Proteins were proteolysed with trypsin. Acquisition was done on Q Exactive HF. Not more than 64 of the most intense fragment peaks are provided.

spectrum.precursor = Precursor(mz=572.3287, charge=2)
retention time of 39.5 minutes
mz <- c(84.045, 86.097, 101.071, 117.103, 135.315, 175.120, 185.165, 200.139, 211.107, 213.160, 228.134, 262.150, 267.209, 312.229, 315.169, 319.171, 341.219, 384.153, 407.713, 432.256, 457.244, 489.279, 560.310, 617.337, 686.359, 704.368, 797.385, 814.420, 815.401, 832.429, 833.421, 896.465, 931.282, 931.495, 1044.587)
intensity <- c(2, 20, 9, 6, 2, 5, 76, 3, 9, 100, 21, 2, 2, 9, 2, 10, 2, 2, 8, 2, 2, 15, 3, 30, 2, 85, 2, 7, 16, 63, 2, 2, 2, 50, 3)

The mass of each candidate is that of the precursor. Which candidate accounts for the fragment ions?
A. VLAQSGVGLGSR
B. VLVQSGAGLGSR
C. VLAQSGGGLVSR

B
b and y ions that find a matching peak: 8 for A, 13 for B and 5 for C.

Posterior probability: 99%
Fragment ions: 84.045 -> Q-NH3 immonium; 86.097 -> L/I immonium; 101.071 -> Q immonium; 175.120 -> y1; 185.165 -> a2; 200.139 -> int. VQ-CO; 213.160 -> b2; 228.134 -> int. VQ; 262.150 -> y2; 312.229 -> b3; 315.169 -> int. VQS; 319.171 -> y3; 341.219 -> int. LVQ; 407.713 -> y9-H2O^2+; 432.256 -> y4; 457.244 -> y10-H2O^2+; 489.279 -> y5; 560.310 -> y6; 617.337 -> y7; 686.359 -> y8-H2O; 704.368 -> y8; 814.420 -> y9-H2O; 815.401 -> y9-NH3; 832.429 -> y9; 931.495 -> y10; 1044.587 -> y11